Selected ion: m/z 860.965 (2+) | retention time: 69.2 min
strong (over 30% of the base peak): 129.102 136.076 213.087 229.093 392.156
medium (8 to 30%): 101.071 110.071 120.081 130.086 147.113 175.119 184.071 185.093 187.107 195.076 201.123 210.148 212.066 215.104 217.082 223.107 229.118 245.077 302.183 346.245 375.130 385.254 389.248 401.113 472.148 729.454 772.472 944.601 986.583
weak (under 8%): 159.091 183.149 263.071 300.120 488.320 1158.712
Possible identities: {"NNYETITIANVVAK[Carbamyl]K": "80%"}
Precursor neutral mass: 1719.915 Da
Peak assignments: 147.113 (y1) | 389.248 (y3) | 488.320 (y4) | 772.472 (y7) | 986.583 (y9) | 229.093 (b2) | 392.156 (b3) | 129.102 (y1-18) | 130.086 (y1-17) | 212.066 (b2-17) | 375.130 (b3-17) | 136.076 (immonium Y)

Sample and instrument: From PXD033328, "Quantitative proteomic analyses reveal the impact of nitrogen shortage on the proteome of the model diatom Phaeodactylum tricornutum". The sample was prepared from Phaeodactylum tricornutum. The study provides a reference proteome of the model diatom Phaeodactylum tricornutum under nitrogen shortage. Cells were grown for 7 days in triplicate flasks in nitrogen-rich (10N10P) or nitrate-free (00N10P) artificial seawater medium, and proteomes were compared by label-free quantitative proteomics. Sample conditions: strain: Pt1 CCMP2561; material: cells; time: 7 days. The proteins were cleaved with trypsin. MS instrument: Q Exactive HF | fragmentation: HCD.